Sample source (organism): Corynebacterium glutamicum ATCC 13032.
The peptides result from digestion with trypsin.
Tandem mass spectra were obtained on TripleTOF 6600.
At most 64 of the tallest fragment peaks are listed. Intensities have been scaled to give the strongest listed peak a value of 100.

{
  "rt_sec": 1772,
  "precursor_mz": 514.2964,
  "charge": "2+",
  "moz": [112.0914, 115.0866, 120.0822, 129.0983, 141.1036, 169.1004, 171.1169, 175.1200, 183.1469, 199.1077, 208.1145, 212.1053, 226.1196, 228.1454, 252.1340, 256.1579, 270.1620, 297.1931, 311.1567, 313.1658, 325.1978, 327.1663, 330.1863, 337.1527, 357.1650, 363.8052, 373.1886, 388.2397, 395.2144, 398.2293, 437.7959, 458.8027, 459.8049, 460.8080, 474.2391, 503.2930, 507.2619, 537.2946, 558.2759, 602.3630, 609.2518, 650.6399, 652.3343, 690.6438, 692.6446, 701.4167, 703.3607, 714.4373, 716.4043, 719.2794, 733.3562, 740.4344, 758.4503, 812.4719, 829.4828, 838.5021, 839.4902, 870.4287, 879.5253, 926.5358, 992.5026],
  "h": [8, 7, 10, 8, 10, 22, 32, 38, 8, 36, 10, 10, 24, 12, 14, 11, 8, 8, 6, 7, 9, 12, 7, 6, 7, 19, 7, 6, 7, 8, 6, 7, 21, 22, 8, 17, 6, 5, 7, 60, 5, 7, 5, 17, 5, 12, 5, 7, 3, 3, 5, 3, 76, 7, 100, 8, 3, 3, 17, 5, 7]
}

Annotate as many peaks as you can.
* 175.1200 = y1
* 199.1077 = b2
* 226.1196 = internal-PAG
* 252.1340 = b3-H2O
* 327.1663 = b4
* 373.1886 = y3-NH3
* 503.2930 = y4
* 602.3630 = y5
* 701.4167 = y6
* 740.4344 = y7-H2O
* 758.4503 = y7
* 812.4719 = y8-NH3
* 829.4828 = y8
* 926.5358 = y9

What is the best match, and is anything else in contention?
{"TPAGVVLTNR": "99%"}

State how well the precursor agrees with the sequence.
Since the calculated m/z is 514.2984, the error works out to -3.8 ppm.